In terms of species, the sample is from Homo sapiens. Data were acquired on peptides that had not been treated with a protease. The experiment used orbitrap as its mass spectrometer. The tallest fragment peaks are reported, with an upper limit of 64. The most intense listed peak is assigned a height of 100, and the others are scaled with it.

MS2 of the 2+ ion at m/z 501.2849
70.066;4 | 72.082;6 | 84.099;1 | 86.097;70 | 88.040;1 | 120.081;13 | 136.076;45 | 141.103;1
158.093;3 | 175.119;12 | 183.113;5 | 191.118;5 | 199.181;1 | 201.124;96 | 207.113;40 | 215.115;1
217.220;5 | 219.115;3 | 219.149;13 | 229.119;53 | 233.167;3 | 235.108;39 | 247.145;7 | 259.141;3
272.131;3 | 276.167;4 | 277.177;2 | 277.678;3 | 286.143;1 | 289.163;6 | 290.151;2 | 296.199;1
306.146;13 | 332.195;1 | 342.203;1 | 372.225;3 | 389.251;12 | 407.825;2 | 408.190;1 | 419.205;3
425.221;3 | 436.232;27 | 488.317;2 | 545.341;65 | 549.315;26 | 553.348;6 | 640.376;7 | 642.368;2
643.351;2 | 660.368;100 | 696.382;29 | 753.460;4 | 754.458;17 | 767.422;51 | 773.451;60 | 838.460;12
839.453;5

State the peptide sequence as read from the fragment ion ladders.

With m/z 501.2849 and charge 2+, the precursor has a neutral mass of 1000.555 Da.

For the y series, read from the C-terminus and start from water plus a proton (19.018):
y1 175.119: +156.101 = R
y2 276.167: +101.048 = T
y3 389.251: +113.084 = L/I
y4 488.317: +99.066 = V
y5 545.341: +57.024 = G
y6 660.368: +115.027 = D
y7 773.451: +113.083 = L/I
Step from the last y ion to MH+: 228.11 = maybe D + L/I, or E + V, or M + P; order not shown

b ladder, starting at 1.007 for a proton, read from the N-terminus:
b2 229.119: +228.112 = maybe D + L/I, or E + V, or M + P; order not shown
b3 342.203: +113.084 = L/I

Result: <228.112>LDGVLTR, incomplete where a mass is shown. Mass does not tell L from I, so L stands for either.

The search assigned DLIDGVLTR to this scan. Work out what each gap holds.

DL accounts for the 228.112 gap (calc. 228.111).
Total: 1000.555 Da calculated, 1000.555 Da from the precursor.

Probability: 99%
Fragment ions:
Imm-V: 72.082
Imm-L/I: 86.097
a(1): 88.040
y(1)-NH3: 158.093
y(1): 175.119
a(2): 201.124
b(2): 229.119
y(2)-NH3: 259.141
y(2): 276.167
b(3): 342.203
y(3)-NH3: 372.225
y(3): 389.251
y(4): 488.317
y(5): 545.341
y(6): 660.368
y(7): 773.451
Likely also present: YAAFIFGGR [z=2] - b(2) 235.108, y(3) 289.163, b(3) 306.146, y(4) 436.232, y(5) 549.315, y(6) 696.382, y(7) 767.422, y(8) 838.460